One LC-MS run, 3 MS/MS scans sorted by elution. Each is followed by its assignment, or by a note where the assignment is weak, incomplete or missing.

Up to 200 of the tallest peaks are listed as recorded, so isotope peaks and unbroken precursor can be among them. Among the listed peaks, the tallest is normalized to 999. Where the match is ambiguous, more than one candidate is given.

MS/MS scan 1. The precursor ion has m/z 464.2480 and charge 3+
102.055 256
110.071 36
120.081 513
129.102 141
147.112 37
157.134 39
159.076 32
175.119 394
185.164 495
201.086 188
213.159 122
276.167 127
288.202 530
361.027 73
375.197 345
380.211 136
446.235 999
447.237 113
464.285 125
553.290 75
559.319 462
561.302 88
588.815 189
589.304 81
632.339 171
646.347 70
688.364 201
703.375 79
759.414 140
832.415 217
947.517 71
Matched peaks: 102.055 = E immonium | 120.081 = F immonium | 175.119 = y1 | 201.086 = internal AQ(+0.98) | 375.197 = y3 | 446.235 = y4 | 447.237 = y4 M+1 | 559.319 = y5 | 561.302 = b5 | 632.339 = b6 | 688.364 = y6 | 703.375 = b7 | 832.415 = b8
Putative peptide: KSTPFAAQ(+0.98)IAAER
Posterior probability: 99%
Competing matches: nothing close
Monoisotopic mass: 1389.7252 Da
From protein: Small ribosomal subunit protein uS11 (rpsK, P59374)

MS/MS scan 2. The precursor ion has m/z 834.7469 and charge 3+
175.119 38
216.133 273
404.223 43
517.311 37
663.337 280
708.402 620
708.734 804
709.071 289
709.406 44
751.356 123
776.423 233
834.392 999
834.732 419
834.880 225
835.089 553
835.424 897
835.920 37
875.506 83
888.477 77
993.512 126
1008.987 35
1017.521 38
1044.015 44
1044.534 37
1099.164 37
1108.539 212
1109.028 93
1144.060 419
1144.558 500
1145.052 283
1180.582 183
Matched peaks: 175.119 = y1 | 216.133 = b2 | 404.223 = y4 | 517.311 = y5 | 888.477 = y8 | 1017.521 = y9 | 1044.015 = y18^2 | 1108.539 = y19^2 | 1144.060 = y20^2 | 1144.558 = y20^2 M+1 | 1145.052 = y20^2 M+2 | 1180.582 = y10
Putative peptide: SKAEAESLYQSKYEELQ(+0.98)ITAGR
Posterior probability: 85%
Competing matches: nothing close
Monoisotopic mass: 2501.2286 Da
From protein: Keratin, type II cytoskeletal 1 (KRT1, P04264)

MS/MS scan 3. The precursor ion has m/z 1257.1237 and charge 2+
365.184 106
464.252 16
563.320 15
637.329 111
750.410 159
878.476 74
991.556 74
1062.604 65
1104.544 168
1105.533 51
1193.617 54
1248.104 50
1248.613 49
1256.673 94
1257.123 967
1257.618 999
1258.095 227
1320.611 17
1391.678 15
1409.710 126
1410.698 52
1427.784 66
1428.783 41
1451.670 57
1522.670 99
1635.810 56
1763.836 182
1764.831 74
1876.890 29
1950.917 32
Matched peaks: 365.184 = y3 | 464.252 = y4 | 563.320 = y5 | 637.329 = b6 | 750.410 = b7 | 878.476 = b9 | 991.556 = b10 | 1062.604 = b11 | 1104.544 = y11 | 1193.617 = b12 | 1248.104 = prec-H2O^2 | 1248.613 = prec-H2O^2 M+1 | 1257.123 = prec^2 | 1257.618 = prec^2 M+1 | 1320.611 = y13 | 1391.678 = b14-H2O | 1409.710 = b14 | 1451.670 = y14 | 1522.670 = y15 | 1763.836 = y18 | 1764.831 = y18 M+1 | 1876.890 = y19 | 1950.917 = b20
Putative peptide: LVTGEHIGALAMSEPNAGSDVVSMK
Posterior probability: 65%
Competing matches: LISGEHIGALAMSEPNAGSDVVSMK [25%]
More than one peptide fits the precursor and some of the fragments.

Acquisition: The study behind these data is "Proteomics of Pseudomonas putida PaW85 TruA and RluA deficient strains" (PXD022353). Organism: Pseudomonas putida KT2440. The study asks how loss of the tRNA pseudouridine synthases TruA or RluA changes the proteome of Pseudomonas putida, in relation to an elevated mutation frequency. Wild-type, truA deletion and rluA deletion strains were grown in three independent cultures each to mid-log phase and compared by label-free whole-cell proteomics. Sample details: strain: PaW85 (KT2440 isogenic); material: whole cells; genotype: rluA deletion; medium: M9 glucose + casamino acids; time: mid-log phase. The protein sample was treated with trypsin for digestion. The peptides were measured on LTQ Orbitrap XL.